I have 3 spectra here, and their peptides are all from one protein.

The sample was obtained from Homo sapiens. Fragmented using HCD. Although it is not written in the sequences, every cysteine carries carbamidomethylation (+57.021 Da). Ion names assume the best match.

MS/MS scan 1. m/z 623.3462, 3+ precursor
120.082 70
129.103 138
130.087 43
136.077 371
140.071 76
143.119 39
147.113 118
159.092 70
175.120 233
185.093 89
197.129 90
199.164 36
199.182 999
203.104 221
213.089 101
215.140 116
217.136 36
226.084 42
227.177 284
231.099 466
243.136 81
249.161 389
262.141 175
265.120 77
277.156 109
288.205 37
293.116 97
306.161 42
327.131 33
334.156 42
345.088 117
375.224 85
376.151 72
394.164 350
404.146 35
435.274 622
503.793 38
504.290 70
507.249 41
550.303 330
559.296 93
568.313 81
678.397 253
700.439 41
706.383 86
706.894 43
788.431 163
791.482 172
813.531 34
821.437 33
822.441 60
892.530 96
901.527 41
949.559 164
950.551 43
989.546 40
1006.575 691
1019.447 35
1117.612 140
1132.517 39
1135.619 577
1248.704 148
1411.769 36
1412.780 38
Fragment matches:
120.082  imm(F)
136.077  imm(Y)
175.120  y1
197.129  int LT-H2O
199.182  a2
203.104  int TE-CO
213.089  int TE-H2O
215.140  int LT
227.177  b2
231.099  int TE
243.136  int IE
249.161  int YI-CO
265.120  int EY-CO
277.156  int YI
288.205  y2
293.116  int EY
376.151  int TEY-H2O
394.164  int TEY
435.274  y3
503.793  y9++
507.249  int LTEY
550.303  y4
568.313  y10++
678.397  y5
706.383  y12++
791.482  y6
821.437  y14++
892.530  y7
949.559  y8
989.546  y9-NH3
1006.575  y9
1117.612  y10-H2O
1135.619  y10
1248.704  y11
1411.769  y12
1412.780  y12 13C
Ranked matches:
* LLTEYIEGGTLKDFLR [very high]

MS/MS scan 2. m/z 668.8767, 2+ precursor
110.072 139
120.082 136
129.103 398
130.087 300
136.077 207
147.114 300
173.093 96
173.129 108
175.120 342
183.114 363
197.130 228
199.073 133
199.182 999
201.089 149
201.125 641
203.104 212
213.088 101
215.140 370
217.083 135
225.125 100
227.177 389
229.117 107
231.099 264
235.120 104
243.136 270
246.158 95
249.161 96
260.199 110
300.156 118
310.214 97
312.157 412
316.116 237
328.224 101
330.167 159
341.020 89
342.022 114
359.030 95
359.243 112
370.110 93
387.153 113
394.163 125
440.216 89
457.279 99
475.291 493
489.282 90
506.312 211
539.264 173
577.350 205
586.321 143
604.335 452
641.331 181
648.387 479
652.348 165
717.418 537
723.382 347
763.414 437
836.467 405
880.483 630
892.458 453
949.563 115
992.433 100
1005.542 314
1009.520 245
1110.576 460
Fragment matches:
129.103  y1-H2O
130.087  y1-NH3
136.077  imm(Y)
147.114  y1
199.182  a2
227.177  b2
260.199  y2
300.156  int IEG
310.214  b3-H2O
328.224  b3
394.163  int TEY
457.279  y5-H2O
475.291  y5
586.321  y6-H2O
604.335  y6
717.418  y7
880.483  y8
1009.520  y9
1110.576  y10
Ranked matches:
* LLTEYIEGGTLK [very high]

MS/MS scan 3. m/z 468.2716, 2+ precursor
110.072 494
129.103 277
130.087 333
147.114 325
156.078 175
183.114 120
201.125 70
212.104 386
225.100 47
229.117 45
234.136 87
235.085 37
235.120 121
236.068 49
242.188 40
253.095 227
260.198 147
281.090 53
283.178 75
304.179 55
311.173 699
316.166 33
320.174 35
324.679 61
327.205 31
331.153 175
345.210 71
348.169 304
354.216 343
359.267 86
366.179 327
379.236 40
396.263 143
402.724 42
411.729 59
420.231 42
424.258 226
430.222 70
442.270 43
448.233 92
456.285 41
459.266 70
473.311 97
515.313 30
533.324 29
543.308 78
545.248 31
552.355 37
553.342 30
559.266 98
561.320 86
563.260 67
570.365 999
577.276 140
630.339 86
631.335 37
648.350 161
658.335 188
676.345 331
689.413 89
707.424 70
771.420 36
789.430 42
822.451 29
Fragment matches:
110.072  imm(H)
129.103  y1-H2O
130.087  y1-NH3
147.114  y1
201.125  a2
212.104  int PN
225.100  int DH-CO
229.117  b2
235.120  int HP
242.188  y2-H2O
253.095  int DH
260.198  y2
311.173  int PNV
327.205  int NVL
348.169  b3-H2O
354.216  y6++
359.267  y3
366.179  b3
402.724  y7-H2O++
411.729  y7++
424.258  int PNVL
448.233  int HPNV
456.285  y4-NH3
459.266  parent-H2O++
473.311  y4
553.342  y5-NH3
559.266  b5-H2O
570.365  y5
577.276  b5
648.350  a6
658.335  b6-H2O
676.345  b6
707.424  y6
771.420  b7-H2O
789.430  b7
822.451  y7
Ranked matches:
* LDHPNVLK [very high]

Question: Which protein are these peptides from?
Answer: LIM domain kinase 2 (LIMK2, P53671).

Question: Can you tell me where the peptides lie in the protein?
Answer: LDHPNVLK (383-390), LLTEYIEGGTLK (403-414), LLTEYIEGGTLKDFLR (403-418).

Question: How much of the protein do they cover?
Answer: The peptides cover 24 of the 638 residues, i.e. 4%.